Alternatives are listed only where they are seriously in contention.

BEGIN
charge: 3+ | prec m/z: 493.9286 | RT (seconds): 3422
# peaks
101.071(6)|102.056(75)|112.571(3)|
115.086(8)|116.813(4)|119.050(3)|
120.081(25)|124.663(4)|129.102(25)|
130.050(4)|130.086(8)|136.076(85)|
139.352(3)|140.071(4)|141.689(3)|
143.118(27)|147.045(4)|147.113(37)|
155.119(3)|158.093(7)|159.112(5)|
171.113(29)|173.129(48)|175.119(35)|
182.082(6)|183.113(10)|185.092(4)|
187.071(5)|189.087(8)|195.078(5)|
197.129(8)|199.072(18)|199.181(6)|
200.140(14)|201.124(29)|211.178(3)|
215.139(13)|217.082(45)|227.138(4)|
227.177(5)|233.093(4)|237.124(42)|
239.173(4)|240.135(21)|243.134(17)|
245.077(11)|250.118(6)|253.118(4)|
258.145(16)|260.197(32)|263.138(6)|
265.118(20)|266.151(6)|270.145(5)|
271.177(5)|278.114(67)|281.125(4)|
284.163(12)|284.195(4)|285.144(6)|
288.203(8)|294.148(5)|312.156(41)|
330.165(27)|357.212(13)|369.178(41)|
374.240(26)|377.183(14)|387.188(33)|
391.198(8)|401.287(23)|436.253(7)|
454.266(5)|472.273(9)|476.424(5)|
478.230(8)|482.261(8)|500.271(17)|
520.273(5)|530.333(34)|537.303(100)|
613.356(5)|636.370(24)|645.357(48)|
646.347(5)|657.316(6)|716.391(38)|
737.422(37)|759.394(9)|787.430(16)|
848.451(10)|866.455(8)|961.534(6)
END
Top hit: TYLESVAADELLR (prob. 99%)
Modified residues: none | Calculated mass: 1478.7617 Da | Precursor mass error: +1.6 ppm | From protein: DUF4912 domain-containing protein (TPE_1104, S5ZTY4)
Fragment matches: immonium E (102.056); immonium Y (136.076); y1-NH3 (158.093); y1 (175.119); a2 (237.124); SVA-H2O internal (240.135); SVA internal (258.145); b2 (265.118); y2-NH3 (271.177); y2 (288.203); LES-H2O internal (312.156); LES internal (330.165); ESVA internal (387.188); y3 (401.287); y4 (530.333); y5 (645.357); y6 (716.391); y7 (787.430)
Another precursor seems to contribute: IGLSEIETVYNIK, charge 3, m/z 493.61; its peaks: y1 (147.113); b2 (171.113); y2 (260.197); b3 (284.195); y3 (374.240); b5 (500.271); y4 (537.303); b6 (613.356); y5 (636.370); y6 (737.422); y7 (866.455)

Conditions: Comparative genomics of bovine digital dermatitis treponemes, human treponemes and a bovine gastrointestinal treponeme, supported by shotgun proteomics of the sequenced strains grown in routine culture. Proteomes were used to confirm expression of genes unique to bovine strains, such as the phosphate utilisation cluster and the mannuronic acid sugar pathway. Proteins were digested with trypsin. Tandem mass spectra were obtained on Q Exactive.